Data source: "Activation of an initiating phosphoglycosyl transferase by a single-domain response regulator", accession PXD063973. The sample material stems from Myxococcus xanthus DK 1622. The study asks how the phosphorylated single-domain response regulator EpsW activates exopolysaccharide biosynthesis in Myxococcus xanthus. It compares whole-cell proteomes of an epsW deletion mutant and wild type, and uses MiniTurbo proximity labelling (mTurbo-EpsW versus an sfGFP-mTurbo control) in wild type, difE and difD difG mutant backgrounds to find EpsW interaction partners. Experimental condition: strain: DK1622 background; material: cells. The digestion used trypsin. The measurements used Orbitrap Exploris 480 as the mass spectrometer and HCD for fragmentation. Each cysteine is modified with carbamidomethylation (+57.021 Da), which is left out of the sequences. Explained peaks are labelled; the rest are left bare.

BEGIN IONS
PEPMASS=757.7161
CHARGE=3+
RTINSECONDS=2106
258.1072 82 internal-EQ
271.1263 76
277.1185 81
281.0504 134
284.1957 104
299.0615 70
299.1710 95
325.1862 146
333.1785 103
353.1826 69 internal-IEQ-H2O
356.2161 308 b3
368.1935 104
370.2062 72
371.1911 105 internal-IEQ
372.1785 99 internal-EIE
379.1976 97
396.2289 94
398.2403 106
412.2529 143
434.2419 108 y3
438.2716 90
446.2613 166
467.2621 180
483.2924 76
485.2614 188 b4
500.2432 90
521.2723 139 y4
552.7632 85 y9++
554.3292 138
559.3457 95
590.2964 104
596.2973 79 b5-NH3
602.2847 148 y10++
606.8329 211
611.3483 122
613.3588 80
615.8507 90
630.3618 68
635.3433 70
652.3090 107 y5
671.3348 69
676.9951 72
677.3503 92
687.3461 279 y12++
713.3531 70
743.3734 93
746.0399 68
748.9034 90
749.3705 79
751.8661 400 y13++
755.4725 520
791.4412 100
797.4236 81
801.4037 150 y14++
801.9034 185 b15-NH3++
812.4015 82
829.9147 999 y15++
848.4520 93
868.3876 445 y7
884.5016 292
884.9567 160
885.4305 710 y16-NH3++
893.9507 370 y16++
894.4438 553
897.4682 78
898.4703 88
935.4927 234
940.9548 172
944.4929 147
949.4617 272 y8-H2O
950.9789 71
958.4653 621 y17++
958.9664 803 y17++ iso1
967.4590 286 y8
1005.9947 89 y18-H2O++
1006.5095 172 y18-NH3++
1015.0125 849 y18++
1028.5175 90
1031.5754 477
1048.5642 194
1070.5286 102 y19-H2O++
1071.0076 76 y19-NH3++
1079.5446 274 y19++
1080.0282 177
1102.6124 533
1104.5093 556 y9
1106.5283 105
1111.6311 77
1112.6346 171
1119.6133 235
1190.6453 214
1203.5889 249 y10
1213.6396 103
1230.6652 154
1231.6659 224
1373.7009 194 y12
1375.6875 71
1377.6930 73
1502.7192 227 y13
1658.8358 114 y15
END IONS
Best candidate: IEIEQGVEGLVHVSEMSWTK (confidence 99%)
Precursor mass error: +0.5 ppm; Intensity explained: 52%; Cleavages seen: 15 of 19; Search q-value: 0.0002; Source protein: Small ribosomal subunit protein bS1 (rpsA, Q1D5U8); Residues: 310-329; Precursor neutral mass: 2270.126 Da